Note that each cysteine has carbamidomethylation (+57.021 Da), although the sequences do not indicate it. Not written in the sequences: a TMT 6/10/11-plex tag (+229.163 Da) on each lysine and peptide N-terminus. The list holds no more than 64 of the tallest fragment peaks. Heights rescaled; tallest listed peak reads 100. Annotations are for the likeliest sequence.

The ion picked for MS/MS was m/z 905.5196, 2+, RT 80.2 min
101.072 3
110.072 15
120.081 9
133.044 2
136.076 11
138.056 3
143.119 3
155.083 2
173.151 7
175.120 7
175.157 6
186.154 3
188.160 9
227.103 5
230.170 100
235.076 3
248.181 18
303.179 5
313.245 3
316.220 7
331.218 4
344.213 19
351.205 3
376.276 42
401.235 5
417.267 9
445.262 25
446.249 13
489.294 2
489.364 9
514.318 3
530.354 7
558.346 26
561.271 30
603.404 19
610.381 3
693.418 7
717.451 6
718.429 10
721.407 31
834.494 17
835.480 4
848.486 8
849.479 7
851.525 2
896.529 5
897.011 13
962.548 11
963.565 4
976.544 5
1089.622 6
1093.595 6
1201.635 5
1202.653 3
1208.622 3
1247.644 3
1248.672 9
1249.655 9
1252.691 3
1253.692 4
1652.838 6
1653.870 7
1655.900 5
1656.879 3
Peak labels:
y1 +K 376.276
y2 +L 489.364
y3 +N 603.404
y4 +N 717.451
y5 +M 848.486
y6 +Q 976.544
y7 +L 1089.622
y8 +Y 1252.691
b1 +N 344.213
b2 +T 445.262
b3 +L 558.346
b4 +Y 721.407
b5 +L 834.494
b6 +Q 962.548
b7 +M 1093.595
a1 316.220
a2 417.267
a3 530.354
a4 693.418
precursor-NH3²⁺ 897.011
imm. Q 101.072
imm. Y 136.076
whole tag 230.170
Potential peptides: {"NTLYLQMNNLK": "almost certain"}
PTMs: only the fixed ones | Chemical formula: C75[13C]8H138N18[15N]2O22S | Intensity explained: 61% | Measured neutral mass: 1809.025 Da

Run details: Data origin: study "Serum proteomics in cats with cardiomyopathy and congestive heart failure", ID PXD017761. Species: Felis catus. Sample conditions: material: serum. Protease for the digest: trypsin. MS/MS acquired on Q Exactive.